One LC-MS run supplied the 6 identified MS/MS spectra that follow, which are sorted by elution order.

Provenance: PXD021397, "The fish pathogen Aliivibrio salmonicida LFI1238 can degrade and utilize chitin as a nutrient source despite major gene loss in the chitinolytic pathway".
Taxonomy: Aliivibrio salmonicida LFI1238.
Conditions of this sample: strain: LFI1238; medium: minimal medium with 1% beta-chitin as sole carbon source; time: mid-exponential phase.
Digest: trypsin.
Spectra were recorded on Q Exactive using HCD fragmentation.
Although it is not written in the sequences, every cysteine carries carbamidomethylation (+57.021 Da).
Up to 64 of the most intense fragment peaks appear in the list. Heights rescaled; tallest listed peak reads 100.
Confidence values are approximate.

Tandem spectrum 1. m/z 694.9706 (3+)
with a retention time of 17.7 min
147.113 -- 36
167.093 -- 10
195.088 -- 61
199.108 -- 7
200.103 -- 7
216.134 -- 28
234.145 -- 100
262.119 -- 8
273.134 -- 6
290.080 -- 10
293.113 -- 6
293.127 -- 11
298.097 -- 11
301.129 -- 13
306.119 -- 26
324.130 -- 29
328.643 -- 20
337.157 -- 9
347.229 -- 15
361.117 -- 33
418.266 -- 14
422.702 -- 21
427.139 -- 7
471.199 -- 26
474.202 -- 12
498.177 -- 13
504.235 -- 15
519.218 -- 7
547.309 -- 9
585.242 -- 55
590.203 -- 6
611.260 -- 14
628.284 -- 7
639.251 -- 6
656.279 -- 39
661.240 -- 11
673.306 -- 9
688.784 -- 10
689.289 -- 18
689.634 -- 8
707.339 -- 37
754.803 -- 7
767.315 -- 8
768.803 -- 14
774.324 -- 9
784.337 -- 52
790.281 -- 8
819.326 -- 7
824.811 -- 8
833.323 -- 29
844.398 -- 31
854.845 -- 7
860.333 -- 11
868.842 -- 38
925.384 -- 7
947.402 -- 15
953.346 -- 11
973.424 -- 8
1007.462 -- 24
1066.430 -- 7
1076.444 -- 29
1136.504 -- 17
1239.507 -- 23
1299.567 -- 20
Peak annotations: 147.113 -> y1 +K | 234.145 -> y2 +S | 347.229 -> y3 +I | 418.266 -> y4 +A | 547.309 -> y5 +E | 707.339 -> y6 +C | 844.398 -> y7 +H | 422.702 -> y7++ | 1007.462 -> y8 +Y | 504.235 -> y8++ | 1136.504 -> y9 +E | 1299.567 -> y10 +Y | 973.424 -> y16++ | 195.088 -> b2 +HG | 324.130 -> b3 +E | 471.199 -> b4 +F | 585.242 -> b5 +N | 293.127 -> b5++ | 656.279 -> b6 +A | 328.643 -> b6++ | 784.337 -> b7 +Q | 947.402 -> b8 +Y | 474.202 -> b8++ | 1076.444 -> b9 +E | 1239.507 -> b10 +Y | 688.784 -> b11++ +H | 768.803 -> b12++ +C | 833.323 -> b13++ +E | 868.842 -> b14++ +A | 925.384 -> b15++ +I | 216.134 -> y2-H2O | 306.119 -> b3-H2O | 639.251 -> b6-NH3 | 767.315 -> b7-NH3 | 824.811 -> b13-NH3++ | 860.333 -> b14-NH3++ | 167.093 -> a2 | 628.284 -> a6 | 689.289 -> precursor-NH3+++ | 200.103 -> int. AQ | 262.119 -> int. FN | 273.134 -> int. YH-CO | 290.080 -> int. CE | 293.113 -> int. YE | 298.097 -> int. HC | 301.129 -> int. YH | 361.117 -> int. CEA | 427.139 -> int. HCE | 498.177 -> int. HCEA | 590.203 -> int. EYHC
Peptide call: HGEFNAQYEYHCEAISK, probability 0.99
Error: -0.1 ppm; Explained intensity: 90%; Measured neutral mass: 2081.890 Da

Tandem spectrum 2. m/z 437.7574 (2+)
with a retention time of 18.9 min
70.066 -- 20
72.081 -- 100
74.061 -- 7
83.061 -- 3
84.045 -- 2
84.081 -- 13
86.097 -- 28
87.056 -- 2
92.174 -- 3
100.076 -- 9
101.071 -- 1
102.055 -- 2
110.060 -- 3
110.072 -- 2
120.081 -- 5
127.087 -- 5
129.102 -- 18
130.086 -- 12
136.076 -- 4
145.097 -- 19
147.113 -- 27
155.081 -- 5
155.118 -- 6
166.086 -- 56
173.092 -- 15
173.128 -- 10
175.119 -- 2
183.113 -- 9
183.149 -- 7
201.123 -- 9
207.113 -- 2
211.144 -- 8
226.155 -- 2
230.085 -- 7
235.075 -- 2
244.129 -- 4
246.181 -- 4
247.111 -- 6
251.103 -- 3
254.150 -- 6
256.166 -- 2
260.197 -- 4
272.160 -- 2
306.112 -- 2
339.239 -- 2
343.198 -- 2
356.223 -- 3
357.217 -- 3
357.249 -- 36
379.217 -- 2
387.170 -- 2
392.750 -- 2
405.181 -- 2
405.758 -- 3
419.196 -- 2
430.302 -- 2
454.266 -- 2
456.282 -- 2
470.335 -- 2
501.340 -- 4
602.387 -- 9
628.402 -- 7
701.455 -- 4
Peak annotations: 147.113 -> y1 +K | 260.197 -> y2 +L | 357.249 -> y3 +P | 470.335 -> y4 +I | 628.402 -> y6 +SA | 247.111 -> b2 +VM(+15.99) | 405.181 -> b4 +SA | 129.102 -> y1-H2O | 130.086 -> y1-NH3 | 339.239 -> y3-H2O | 379.217 -> y7-H2O++ | 183.113 -> b2-CH4SO | 387.170 -> b4-H2O | 454.266 -> b5-CH4SO | 405.758 -> precursor-CH4SO++ | 183.149 -> int. IP-CO | 211.144 -> int. IP | 235.075 -> int. M(+15.99)S | 306.112 -> int. M(+15.99)SA | 419.196 -> int. M(+15.99)SAI | 70.066 -> immonium P | 72.081 -> immonium V | 84.081 -> immonium K-NH3 | 86.097 -> immonium L/I
Peptide call: VM(+15.99)SAIPLK, probability 0.99
Error: +1.0 ppm; Explained intensity: 58%; Measured neutral mass: 873.500 Da
Apparently also in the isolation window: ATVTAALVK, 2+, precursor 437.27. Ions: 173.092 -> b2 | 246.181 -> y2 | 272.160 -> b3 | 430.302 -> y4 | 501.340 -> y5 | 602.387 -> y6 | 701.455 -> y7

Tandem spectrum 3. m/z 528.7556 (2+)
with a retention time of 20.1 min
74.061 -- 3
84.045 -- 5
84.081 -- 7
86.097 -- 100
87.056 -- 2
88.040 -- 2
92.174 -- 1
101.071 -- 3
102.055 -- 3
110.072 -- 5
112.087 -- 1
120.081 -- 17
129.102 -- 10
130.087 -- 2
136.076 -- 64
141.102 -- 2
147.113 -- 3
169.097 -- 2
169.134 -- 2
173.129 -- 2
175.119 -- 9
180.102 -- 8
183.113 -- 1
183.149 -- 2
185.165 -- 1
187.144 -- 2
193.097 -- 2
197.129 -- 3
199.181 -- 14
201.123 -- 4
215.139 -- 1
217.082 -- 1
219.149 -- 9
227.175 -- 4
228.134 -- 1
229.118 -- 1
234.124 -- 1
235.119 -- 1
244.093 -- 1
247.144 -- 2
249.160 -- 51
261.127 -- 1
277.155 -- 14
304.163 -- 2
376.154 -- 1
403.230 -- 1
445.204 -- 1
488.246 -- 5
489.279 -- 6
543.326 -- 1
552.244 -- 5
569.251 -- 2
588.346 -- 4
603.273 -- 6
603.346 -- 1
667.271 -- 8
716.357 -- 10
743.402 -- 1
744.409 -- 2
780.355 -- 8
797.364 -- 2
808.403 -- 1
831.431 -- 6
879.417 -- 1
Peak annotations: 175.119 -> y1 +R | 304.163 -> y2 +E | 552.244 -> y4 +TM(+15.99) | 667.271 -> y5 +D | 780.355 -> y6 +L | 277.155 -> b2 +LY | 488.246 -> y4-CH4SO | 603.273 -> y5-CH4SO | 716.357 -> y6-CH4SO | 879.417 -> y7-CH4SO | 249.160 -> a2 | 201.123 -> int. LD-CO | 217.082 -> int. DT | 229.118 -> int. LD | 74.061 -> immonium T | 84.045 -> immonium E-H2O | 86.097 -> immonium L/I | 88.040 -> immonium D | 102.055 -> immonium E | 112.087 -> immonium R-NH3 | 136.076 -> immonium Y
Peptide call: LYLDTM(+15.99)ER, probability 0.99
Error: +0.9 ppm; Explained intensity: 68%; Measured neutral mass: 1055.497 Da

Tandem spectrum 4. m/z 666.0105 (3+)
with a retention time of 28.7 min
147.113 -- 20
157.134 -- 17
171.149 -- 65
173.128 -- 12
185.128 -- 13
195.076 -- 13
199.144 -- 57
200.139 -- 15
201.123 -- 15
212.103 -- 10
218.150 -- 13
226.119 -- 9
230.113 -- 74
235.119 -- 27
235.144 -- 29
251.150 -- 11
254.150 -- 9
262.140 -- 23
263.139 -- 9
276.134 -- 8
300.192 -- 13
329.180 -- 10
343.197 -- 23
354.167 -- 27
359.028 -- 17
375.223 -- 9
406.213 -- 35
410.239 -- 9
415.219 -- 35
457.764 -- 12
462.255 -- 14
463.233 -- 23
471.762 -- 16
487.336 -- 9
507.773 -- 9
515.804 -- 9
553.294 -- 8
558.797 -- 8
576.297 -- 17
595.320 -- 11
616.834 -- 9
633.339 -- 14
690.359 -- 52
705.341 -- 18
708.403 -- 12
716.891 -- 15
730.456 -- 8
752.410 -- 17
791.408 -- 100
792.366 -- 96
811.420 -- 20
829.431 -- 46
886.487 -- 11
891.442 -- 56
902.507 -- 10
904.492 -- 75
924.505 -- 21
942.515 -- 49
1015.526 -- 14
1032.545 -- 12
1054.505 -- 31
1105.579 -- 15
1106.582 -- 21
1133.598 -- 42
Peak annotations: 147.113 -> y1 +K | 262.140 -> y2 +D | 375.223 -> y3 +L | 462.255 -> y4 +S | 576.297 -> y5 +N | 705.341 -> y6 +E | 792.366 -> y7 +S | 891.442 -> y8 +V | 1054.505 -> y9 +Y | 235.119 -> b2 +HP | 829.431 -> b8 | 415.219 -> b8++ | 942.515 -> b9 +L | 471.762 -> b9++ | 1105.579 -> b10 +Y | 553.294 -> b10++ | 354.167 -> b3-H2O | 811.420 -> b8-H2O | 406.213 -> b8-H2O++ | 924.505 -> b9-H2O | 1106.582 -> b10 isotope
Peptide call: HPHLSLSGLYVSENSLDK, probability 0.99
Error: +1.8 ppm; Explained intensity: 40%; Measured neutral mass: 1995.010 Da

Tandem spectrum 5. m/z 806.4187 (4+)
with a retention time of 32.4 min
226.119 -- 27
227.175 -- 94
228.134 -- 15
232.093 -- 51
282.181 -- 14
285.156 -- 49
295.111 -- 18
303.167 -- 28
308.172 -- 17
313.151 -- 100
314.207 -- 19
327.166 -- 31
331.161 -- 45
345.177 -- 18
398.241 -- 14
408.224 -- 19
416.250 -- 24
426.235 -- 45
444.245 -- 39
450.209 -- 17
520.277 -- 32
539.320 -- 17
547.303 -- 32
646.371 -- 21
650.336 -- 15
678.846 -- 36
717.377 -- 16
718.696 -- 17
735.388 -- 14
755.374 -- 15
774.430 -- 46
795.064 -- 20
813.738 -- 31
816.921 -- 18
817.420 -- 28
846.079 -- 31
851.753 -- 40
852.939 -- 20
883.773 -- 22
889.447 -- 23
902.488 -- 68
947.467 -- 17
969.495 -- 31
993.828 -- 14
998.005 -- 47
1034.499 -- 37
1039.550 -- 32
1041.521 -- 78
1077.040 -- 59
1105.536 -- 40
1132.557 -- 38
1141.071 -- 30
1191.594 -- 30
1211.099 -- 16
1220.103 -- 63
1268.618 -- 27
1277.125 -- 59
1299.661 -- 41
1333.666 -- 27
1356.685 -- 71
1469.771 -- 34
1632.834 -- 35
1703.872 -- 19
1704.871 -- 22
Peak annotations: 547.303 -> y4 | 646.371 -> y5 +V | 774.430 -> y6 +Q | 902.488 -> y7 +Q | 1039.550 -> y8 +H | 520.277 -> y8++ | 1299.661 -> y10 +PY | 650.336 -> y10++ | 1356.685 -> y11 +G | 678.846 -> y11++ | 1469.771 -> y12 +L | 735.388 -> y12++ | 1632.834 -> y13 +Y | 816.921 -> y13++ | 1703.872 -> y14 +A | 969.495 -> y16++ +PH | 998.005 -> y17++ +G | 1041.521 -> y18++ +S | 1077.040 -> y19++ +A | 1141.071 -> y20++ +Q | 1191.594 -> y21++ +T | 1220.103 -> y22++ +G | 813.738 -> y22+++ | 1277.125 -> y23++ +N | 851.753 -> y23+++ | 1333.666 -> y24++ +L | 889.447 -> y24+++ | 227.175 -> b2 +II | 314.207 -> b3 +S | 1132.557 -> y20-NH3++ | 1211.099 -> y22-H2O++ | 1268.618 -> y23-NH3++ | 539.320 -> b6-H2O | 228.134 -> int. LN | 232.093 -> int. SGS | 285.156 -> int. LNG | 313.151 -> int. ASGP | 331.161 -> int. SGSV | 345.177 -> int. ISGS | 817.420 -> y13++ isotope | 1704.871 -> y14 isotope
Peptide call: IISGSVLNGTQASGPHAYLGPYHQQVCVLR, probability 0.99
Error: +1.6 ppm; Explained intensity: 74%; Measured neutral mass: 3221.646 Da

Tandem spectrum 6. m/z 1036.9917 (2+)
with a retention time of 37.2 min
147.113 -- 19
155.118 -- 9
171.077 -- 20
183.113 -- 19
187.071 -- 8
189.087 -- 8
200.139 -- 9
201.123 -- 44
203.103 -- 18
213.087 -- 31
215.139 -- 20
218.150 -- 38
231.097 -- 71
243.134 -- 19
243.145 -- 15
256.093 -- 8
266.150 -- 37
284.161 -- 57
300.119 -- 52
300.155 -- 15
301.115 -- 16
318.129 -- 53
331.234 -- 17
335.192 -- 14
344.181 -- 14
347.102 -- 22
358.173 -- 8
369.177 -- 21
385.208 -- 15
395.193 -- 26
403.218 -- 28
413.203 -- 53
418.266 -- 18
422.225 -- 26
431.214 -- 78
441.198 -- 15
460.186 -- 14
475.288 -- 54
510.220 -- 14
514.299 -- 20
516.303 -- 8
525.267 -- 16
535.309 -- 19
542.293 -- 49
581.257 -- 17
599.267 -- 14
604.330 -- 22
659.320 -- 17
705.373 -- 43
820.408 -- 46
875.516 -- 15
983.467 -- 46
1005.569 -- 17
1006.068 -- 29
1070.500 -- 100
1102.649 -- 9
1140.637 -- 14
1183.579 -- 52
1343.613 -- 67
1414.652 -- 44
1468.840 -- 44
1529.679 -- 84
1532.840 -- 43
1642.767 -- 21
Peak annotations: 147.113 -> y1 +K | 218.150 -> y2 +A | 331.234 -> y3 +I | 418.266 -> y4 +S | 475.288 -> y5 +G | 604.330 -> y6 +E | 705.373 -> y7 +T | 820.408 -> y8 +D | 983.467 -> y9 +Y | 1070.500 -> y10 +S | 1183.579 -> y11 +L | 1343.613 -> y12 +C | 1414.652 -> y13 +A | 1529.679 -> y14 +D | 1642.767 -> y15 +I | 201.123 -> b2 +IS | 431.214 -> b4 +TE | 659.320 -> b6 +ID | 200.139 -> y2-H2O | 183.113 -> b2-H2O | 284.161 -> b3-H2O | 413.203 -> b4-H2O | 403.218 -> a4 | 171.077 -> int. ST-H2O | 187.071 -> int. DA | 189.087 -> int. ST | 203.103 -> int. TE-CO | 213.087 -> int. TE-H2O | 215.139 -> int. EI-CO | 231.097 -> int. TE | 243.134 -> int. EI | 300.119 -> int. STE-H2O | 300.155 -> int. IDA | 318.129 -> int. STE | 344.181 -> int. TEI | 347.102 -> int. DAC | 460.186 -> int. IDAC
Peptide call: ISTEIDACLSYDTEGSIAK, probability 0.99
Error: +3.3 ppm; Explained intensity: 71%; Measured neutral mass: 2071.969 Da